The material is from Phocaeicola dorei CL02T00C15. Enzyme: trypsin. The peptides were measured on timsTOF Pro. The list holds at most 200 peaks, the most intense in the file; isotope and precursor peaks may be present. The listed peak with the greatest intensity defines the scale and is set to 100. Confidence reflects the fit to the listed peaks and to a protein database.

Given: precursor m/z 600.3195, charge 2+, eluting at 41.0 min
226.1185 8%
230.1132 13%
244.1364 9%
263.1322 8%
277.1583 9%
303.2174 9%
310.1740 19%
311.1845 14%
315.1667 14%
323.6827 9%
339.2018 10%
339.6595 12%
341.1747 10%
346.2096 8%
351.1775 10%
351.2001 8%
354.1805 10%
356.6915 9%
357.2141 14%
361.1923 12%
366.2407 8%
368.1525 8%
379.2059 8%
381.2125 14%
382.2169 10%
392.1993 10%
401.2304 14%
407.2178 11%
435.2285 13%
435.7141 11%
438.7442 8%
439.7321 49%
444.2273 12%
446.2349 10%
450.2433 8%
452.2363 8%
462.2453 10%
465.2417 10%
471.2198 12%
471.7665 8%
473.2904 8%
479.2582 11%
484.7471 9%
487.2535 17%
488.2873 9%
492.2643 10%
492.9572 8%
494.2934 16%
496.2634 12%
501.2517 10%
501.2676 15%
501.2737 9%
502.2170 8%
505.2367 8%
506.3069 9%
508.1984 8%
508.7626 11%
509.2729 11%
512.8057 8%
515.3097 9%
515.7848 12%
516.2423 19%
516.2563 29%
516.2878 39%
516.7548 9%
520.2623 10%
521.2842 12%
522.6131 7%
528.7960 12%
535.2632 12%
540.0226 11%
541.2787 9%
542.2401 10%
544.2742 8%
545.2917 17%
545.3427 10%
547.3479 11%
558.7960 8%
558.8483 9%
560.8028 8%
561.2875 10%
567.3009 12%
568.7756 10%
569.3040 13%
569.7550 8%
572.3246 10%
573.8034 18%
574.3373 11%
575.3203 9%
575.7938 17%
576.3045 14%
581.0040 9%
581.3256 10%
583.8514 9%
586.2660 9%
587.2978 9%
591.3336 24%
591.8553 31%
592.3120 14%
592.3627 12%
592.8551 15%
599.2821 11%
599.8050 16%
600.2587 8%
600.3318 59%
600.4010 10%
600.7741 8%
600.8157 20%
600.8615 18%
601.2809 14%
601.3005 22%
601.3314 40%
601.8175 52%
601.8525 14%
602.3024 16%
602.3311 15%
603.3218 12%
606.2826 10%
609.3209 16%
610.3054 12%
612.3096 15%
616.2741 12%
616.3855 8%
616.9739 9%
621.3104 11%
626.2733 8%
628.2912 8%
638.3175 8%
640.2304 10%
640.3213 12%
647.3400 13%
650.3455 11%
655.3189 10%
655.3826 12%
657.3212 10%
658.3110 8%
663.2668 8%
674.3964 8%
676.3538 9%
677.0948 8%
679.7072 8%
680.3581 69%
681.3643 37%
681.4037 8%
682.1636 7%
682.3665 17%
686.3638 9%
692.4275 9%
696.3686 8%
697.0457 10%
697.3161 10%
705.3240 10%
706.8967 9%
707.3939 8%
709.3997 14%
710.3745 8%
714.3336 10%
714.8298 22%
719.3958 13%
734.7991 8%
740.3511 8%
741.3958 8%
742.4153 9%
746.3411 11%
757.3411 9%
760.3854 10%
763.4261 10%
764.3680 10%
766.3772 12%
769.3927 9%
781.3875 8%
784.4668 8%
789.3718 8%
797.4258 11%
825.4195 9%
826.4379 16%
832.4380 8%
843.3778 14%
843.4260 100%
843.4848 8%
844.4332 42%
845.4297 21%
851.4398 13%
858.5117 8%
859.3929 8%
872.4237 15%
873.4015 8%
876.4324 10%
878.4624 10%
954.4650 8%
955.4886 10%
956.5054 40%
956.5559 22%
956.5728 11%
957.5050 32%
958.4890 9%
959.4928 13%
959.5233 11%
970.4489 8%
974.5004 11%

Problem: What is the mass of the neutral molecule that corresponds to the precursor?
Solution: It is 1198.624 Da, since (m/z − 1.00728) × 2 gives that value.

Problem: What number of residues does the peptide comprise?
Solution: It contains 11 residues.

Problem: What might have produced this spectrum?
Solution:
1. GSVIYADLAYK (prob. 99%)

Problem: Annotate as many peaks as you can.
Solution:
y2	310.1740
y3	381.2125
y4	494.2934
y5	609.3209
y6	680.3581
y7	843.4260
y8	956.5054
b4	357.2141
y7-H2O	825.4195
b3-H2O	226.1185
b4-H2O	339.2018
y6 M+1	681.3643
y6 M+2	682.3665
y7 M+1	844.4332
y7 M+2	845.4297
y8 M+1	957.5050

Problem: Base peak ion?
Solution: The ion y7 gives the peak at m/z 843.4260; it corresponds to the last 7 residues (YADLAYK), charge 1+.